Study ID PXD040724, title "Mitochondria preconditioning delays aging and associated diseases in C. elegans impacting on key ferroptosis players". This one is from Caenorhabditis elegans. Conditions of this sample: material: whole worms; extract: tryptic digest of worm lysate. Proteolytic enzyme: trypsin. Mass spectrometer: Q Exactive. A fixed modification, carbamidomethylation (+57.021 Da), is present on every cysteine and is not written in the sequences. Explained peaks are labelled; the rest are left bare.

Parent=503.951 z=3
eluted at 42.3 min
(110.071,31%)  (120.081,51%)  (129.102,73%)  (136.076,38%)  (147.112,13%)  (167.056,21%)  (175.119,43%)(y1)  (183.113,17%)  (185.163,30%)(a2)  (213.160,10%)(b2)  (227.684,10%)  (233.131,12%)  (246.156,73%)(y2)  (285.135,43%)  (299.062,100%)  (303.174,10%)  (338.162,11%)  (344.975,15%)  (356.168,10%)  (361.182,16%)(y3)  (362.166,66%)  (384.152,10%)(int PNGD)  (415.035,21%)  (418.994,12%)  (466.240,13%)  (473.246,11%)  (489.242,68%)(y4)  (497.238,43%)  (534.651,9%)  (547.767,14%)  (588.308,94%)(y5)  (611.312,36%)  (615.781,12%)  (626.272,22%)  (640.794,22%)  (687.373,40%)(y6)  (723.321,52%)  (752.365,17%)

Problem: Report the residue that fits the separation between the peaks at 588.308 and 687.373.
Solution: Taking the difference yields 99.065, in agreement with valine (V), residue mass 99.068.

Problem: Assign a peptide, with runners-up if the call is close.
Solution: IVKPNGDVVVQDAR, 99%